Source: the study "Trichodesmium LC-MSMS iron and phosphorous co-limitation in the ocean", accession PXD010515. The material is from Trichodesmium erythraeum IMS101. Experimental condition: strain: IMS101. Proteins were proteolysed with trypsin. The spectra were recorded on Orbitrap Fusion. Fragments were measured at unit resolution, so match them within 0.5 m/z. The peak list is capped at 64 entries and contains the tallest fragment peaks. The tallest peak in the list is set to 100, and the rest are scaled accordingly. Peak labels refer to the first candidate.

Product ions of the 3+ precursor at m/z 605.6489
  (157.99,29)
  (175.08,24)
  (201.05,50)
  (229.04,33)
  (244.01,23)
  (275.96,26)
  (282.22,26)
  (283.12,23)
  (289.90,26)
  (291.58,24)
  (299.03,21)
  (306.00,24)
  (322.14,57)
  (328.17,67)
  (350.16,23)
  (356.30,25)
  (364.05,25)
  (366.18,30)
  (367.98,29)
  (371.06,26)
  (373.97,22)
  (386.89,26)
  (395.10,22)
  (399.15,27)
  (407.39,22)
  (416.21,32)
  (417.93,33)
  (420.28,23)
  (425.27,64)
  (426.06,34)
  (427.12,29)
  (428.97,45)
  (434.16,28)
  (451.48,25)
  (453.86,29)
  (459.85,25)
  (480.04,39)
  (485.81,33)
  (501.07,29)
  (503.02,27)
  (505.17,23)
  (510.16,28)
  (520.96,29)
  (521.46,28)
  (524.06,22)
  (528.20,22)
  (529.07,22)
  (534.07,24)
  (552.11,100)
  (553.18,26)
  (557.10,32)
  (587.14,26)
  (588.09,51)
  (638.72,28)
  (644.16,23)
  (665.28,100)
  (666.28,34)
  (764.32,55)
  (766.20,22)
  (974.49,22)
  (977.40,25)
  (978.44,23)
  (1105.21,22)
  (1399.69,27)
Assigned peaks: 157.99 [y1-NH3], 175.08 [y1], 201.05 [a2], 229.04 [b2], 322.14 [y2], 328.17 [b3], 399.15 [b4], 434.16 [y3-NH3], 510.16 [b5-NH3], 552.11 [y4], 553.18 [y4 isotope], 665.28 [y5], 666.28 [y5 isotope], 764.32 [y6]
First choice: DIVAQYFDVVLTEFR
Confidence: almost certain
Close rivals: none close
Theoretical neutral mass: 1813.9251 Da | Error: -0.1 ppm | Explained intensity: 32% | Bonds covered: 8 of 14 | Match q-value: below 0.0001 | Order not shown by the fragments: D1-I2, Q5-V9, T12-E13